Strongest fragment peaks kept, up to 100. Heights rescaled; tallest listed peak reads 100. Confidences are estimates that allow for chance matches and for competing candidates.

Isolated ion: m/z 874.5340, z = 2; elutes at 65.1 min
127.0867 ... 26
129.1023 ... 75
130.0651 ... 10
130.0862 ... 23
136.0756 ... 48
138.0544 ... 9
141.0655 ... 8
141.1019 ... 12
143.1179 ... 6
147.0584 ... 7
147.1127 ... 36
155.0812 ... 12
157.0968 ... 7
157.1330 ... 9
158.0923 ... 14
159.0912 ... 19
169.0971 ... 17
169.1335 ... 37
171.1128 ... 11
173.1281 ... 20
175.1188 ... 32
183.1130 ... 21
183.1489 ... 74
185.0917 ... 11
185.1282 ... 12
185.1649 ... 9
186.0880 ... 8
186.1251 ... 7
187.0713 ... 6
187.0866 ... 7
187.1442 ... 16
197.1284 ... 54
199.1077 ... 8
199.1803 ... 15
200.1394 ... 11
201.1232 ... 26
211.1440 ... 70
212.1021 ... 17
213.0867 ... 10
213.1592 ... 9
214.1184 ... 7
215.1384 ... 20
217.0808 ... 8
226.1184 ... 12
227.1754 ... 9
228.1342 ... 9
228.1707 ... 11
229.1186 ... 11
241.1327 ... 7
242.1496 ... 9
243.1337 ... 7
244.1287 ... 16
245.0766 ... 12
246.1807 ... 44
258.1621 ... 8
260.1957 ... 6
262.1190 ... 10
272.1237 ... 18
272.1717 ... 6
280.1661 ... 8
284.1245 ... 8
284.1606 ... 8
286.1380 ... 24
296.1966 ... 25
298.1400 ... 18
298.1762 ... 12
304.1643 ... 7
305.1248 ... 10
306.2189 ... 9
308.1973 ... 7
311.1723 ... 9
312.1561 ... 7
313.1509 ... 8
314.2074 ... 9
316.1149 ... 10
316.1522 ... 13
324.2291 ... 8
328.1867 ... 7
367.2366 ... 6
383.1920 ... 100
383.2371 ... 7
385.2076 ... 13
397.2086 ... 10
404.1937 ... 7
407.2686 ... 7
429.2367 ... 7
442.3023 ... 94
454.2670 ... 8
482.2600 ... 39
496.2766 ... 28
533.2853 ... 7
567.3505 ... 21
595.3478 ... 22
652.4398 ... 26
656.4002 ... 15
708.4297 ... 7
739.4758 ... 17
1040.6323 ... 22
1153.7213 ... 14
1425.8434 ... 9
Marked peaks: 147.1127 y1 | 246.1807 y2 | 442.3023 y4 | 652.4398 y6 | 739.4758 y7 | 1040.6323 y10 | 1153.7213 y11 | 211.1440 b2 | 324.2291 b3 | 496.2766 b4 | 595.3478 b5 | 708.4297 b6 | 129.1023 y1-H2O | 130.0862 y1-NH3 | 228.1707 y2-H2O | 306.2189 b3-H2O | 183.1489 a2 | 567.3505 a5 | 280.1661 int LSP-H2O | 296.1966 int PVV | 298.1762 int LSP | 308.1973 int PLP | 383.1920 int PLD(+57.02) | 385.2076 int LD(+57.02)V | 407.2686 int PLPV | 482.2600 int PLD(+57.02)V
Possible identities: {"LPLD(+57.02)VISTLSPLPVVK": 0.45, "LPLD(+57.02)VISTISPLPVVK": 0.45}
Precursor neutral mass: 1747.053 Da

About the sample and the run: Digestion protease: trypsin. The peptide ions were fragmented by HCD.